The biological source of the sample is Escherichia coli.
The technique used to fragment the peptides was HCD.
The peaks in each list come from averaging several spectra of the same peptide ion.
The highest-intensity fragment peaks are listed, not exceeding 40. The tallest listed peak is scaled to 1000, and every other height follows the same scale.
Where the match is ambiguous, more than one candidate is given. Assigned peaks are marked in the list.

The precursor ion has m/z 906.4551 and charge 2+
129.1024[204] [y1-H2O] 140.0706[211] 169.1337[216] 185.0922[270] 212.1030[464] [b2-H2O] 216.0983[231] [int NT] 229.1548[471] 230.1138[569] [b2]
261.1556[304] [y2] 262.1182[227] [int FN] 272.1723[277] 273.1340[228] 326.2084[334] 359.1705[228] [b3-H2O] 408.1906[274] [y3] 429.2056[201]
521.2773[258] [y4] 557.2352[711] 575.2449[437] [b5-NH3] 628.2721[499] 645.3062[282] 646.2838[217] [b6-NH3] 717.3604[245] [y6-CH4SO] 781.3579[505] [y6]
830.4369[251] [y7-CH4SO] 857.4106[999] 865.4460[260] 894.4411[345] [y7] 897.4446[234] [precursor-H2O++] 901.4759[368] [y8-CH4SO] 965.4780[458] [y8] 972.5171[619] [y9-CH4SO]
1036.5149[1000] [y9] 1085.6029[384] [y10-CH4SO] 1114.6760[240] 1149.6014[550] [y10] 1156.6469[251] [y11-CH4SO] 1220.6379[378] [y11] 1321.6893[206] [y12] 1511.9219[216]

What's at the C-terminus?
Lysine (K)

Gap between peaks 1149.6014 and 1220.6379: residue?
The spacing of 71.0365 matches alanine (A), whose residue mass is 71.0371.

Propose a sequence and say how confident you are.
QTFNTAIAAIMELM(ox)NK 99%

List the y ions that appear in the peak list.
y2, y3, y4, y6, y7, y8, y9, y10, y11 and y12.

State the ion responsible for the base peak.
m/z 1036.5149 is y9: the last 9 residues (AAIMELMNK), charge 1+.